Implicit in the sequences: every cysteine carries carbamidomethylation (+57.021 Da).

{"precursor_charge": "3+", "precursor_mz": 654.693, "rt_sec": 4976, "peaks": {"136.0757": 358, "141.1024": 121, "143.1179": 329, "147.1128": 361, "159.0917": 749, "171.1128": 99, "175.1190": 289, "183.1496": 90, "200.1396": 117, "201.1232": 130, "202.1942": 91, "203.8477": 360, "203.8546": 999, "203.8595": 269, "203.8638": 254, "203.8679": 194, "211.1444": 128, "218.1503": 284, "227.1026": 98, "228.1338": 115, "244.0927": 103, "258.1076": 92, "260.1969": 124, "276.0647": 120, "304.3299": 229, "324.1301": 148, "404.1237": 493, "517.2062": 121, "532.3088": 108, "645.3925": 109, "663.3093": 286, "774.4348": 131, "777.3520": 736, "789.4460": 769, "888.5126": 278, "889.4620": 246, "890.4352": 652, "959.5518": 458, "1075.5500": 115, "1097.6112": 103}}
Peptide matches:
1) AHDPELNLLAVGTSNGLLK	0.99
Mods: none
Formula: C86H144N24O28
Calculated monoisotopic mass: 1961.0582 Da
Backbone bonds with an ion: 9 of 18
Observed mass: 1961.057 Da
Assigned peaks:
m/z 147.1128: y1
m/z 228.1338: int AVG
m/z 260.1969: y2
m/z 324.1301: b3
m/z 663.3093: b6
m/z 777.3520: b7
m/z 789.4460: y8
m/z 888.5126: y9
m/z 890.4352: b8
m/z 959.5518: y10

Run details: Digestion enzyme: trypsin. MS used: Q Exactive.